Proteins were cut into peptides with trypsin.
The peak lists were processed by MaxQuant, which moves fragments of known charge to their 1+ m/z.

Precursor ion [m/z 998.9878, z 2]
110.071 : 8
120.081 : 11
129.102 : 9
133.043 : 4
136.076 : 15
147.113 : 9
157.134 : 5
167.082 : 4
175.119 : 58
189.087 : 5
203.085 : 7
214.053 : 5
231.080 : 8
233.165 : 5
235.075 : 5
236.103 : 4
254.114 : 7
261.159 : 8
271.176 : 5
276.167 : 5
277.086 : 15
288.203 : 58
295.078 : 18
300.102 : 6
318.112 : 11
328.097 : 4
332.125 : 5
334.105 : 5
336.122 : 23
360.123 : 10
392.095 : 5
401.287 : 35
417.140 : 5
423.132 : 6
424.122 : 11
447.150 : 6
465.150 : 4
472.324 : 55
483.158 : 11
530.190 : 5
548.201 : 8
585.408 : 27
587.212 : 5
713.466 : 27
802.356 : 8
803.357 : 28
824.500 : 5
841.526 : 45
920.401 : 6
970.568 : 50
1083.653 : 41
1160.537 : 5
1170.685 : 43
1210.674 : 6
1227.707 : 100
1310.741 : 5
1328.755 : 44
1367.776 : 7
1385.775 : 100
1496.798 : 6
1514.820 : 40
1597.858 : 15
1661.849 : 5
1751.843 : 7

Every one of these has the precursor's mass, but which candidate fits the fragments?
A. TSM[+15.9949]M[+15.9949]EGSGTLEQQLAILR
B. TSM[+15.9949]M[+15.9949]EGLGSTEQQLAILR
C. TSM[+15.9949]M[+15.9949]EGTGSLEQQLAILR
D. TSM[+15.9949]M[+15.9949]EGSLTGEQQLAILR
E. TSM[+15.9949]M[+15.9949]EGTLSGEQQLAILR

C, that is, TSM[+15.9949]M[+15.9949]EGTGSLEQQLAILR.

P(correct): 99%
Fragment ions:
  175.119 y1
  288.203 y2
  401.287 y3
  472.324 y4
  585.408 y5
  713.466 y6
  841.526 y7
  970.568 y8
  1083.653 y9
  1170.685 y10
  1227.707 y11
  1328.755 y12
  1385.775 y13
  1514.820 y14
  1661.849 y15
  189.087 b2
  336.122 b3
  483.158 b4
  271.176 y2-NH3
  824.500 y7-NH3
  1210.674 y11-NH3
  1310.741 y12-H2O
  1367.776 y13-H2O
  1496.798 y14-H2O
  1597.858 y15-CH4SO
  318.112 b3-H2O
  465.150 b4-H2O
  548.201 b5-CH4SO
  235.075 int SM[+15.9949]
  277.086 int M[+15.9949]E
  295.078 int M[+15.9949]M[+15.9949]
  334.105 int M[+15.9949]EG
  424.122 int M[+15.9949]M[+15.9949]E